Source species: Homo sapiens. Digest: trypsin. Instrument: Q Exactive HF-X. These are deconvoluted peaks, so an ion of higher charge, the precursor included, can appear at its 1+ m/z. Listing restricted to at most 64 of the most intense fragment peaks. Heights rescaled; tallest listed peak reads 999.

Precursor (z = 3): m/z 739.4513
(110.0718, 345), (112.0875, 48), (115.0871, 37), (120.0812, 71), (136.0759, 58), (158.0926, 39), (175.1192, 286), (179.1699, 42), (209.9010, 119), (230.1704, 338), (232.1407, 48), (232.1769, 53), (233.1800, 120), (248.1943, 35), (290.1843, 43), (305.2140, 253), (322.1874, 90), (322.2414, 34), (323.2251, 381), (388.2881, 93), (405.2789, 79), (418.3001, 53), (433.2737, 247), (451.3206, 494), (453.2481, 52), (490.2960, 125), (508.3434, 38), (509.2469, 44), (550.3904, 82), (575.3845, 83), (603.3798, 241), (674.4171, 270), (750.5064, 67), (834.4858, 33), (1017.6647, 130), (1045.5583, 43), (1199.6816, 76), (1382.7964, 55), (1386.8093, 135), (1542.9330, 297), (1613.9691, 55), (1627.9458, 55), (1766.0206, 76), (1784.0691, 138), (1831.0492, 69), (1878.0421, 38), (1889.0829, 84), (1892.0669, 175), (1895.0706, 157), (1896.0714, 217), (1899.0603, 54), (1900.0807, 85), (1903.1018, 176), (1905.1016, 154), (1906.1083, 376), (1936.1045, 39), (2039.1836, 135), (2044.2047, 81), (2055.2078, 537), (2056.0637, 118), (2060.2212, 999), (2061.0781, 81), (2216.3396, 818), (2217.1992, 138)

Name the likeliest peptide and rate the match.
[+304.2071]-QGLAPSQGRPGLSLVK[+304.2071]
Reliability: 0.99

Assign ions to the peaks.
2216.3396,parent
451.3206,y1
1542.9330,y12
674.4171,b4
305.2140,cleaved tag
433.2737,b1
603.3798,b3
1784.0691,y15
1017.6647,y7
490.2960,b2
575.3845,a3
550.3904,y2
405.2789,a1
1199.6816,b9
1766.0206,b15
750.5064,y4
1613.9691,y13
112.0875,immonium R-NH3

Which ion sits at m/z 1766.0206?
For m/z 1766.0206, the assignment is b15: the first 15 residues (QGLAPSQGRPGLSLV), charge 1+.